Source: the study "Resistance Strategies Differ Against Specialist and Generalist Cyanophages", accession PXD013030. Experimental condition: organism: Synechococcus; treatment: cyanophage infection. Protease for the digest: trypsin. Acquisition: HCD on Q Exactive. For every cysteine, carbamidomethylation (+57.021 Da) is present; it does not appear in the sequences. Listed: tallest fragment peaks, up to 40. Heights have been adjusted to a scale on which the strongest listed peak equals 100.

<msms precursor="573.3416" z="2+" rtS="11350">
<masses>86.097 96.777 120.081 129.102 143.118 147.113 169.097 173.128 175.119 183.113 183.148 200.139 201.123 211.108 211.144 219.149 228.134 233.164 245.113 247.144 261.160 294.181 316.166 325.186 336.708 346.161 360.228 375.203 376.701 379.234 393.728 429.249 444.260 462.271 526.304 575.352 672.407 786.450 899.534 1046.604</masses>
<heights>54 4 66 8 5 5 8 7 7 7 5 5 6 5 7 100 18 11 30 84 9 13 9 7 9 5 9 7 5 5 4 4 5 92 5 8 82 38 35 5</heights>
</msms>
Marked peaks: 219.149 (a2); 462.271 (y4); 247.144 (b2); 672.407 (y6); 120.081 (imm. F); 86.097 (imm. L/I); 786.450 (y7); 899.534 (y8); 228.134 (internal LN); 294.181 (y2); 233.164 (internal FL-CO); 261.160 (internal FL); 360.228 (b3); 316.166 (internal PAF); 336.708 (y6(2+)); 169.097 (internal PA); 575.352 (y5); 129.102 (y1-H2O); 325.186 (internal LNP); 375.203 (internal FLN); 211.144 (internal PI); 200.139 (internal LN-CO); 379.234 (internal PIPA); 526.304 (internal PIPAF); 183.148 (internal PI-CO); 147.113 (y1); 444.260 (y4-H2O); 1046.604 (y9); 429.249 (internal IPAF); 393.728 (y7(2+))
Proposed sequence: VFLNPIPAFK
Confidence: firm
PTMs: none
Chemical formula: C58H88N12O12
Backbone bonds with an ion: 8 of 9
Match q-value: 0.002
Neutral mass: 1144.669 Da
Specificity: one end was not made by the enzyme
Residues whose order the peaks leave open: P7-A8